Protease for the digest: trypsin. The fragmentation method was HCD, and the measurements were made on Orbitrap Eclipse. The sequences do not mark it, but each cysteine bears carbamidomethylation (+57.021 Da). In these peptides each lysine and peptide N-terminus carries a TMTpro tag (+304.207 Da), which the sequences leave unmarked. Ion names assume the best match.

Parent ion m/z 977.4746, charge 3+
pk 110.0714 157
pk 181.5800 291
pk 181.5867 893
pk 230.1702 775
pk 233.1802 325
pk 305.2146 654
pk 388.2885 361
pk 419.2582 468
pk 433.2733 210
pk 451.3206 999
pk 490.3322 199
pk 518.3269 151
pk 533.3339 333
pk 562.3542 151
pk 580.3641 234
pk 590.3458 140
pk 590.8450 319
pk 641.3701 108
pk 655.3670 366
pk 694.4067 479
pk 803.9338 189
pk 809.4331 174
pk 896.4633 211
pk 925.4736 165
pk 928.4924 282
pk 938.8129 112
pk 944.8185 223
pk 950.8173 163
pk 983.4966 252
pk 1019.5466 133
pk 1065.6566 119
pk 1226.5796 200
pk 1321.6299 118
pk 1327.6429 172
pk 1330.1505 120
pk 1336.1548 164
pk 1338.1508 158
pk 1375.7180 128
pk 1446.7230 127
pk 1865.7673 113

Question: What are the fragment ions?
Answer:
* 305.2146 = tag ion
* 419.2582 = b1
* 451.3206 = y1
* 490.3322 = a2
* 518.3269 = b2
* 533.3339 = b4++
* 562.3542 = y2-H2O
* 580.3641 = y2
* 590.8450 = b5++
* 655.3670 = b6++
* 694.4067 = y3
* 803.9338 = b9-H3PO4++
* 809.4331 = y4
* 896.4633 = y5
* 925.4736 = b11-H3PO4++
* 944.8185 = prec-H3PO4+++
* 983.4966 = y6
* 1065.6566 = b4
* 1226.5796 = y8
* 1865.7673 = y13

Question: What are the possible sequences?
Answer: NVKDDELS[Phospho]DNESSDNEK (0.99)

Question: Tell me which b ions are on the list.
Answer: b1, b2, b4, b5 and b6.

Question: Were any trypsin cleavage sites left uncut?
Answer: 1 missed: after K3.

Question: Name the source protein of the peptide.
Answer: Erythrocyte membrane protein 3 (PF3D7_0201900, O96124), residues 2415 to 2431.